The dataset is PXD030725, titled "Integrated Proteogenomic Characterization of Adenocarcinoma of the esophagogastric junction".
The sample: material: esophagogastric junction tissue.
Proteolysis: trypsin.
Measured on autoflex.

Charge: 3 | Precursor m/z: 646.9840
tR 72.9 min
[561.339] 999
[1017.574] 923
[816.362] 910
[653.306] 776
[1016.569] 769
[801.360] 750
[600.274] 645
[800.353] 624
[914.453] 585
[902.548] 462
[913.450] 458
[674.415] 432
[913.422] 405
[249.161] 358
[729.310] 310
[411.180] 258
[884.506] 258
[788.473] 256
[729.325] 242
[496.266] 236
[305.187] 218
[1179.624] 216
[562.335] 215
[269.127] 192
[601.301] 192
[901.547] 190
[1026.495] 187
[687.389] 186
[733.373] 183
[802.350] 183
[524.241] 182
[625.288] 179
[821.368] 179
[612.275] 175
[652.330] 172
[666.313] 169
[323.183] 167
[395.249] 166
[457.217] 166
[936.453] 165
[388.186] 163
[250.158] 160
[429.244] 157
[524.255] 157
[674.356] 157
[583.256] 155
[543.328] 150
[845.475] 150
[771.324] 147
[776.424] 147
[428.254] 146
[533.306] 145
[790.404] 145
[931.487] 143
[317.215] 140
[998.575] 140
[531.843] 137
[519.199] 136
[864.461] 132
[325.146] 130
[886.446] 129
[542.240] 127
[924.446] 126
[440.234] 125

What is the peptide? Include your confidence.
C(+57.02)IHLEYPLLAEYDFR
Confidence: almost certain, 99%
Alternative assignments: none

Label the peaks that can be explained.
* 411.18 = b3
* 457.22 = b7^2
* 496.27 = a4
* 524.26 = b4
* 583.26 = y4-NH3
* 600.27 = y4
* 653.31 = b5
* 729.33 = y5
* 800.35 = y6
* 816.36 = b6
* 913.42 = b7
* 913.45 = y7
* 1026.50 = b8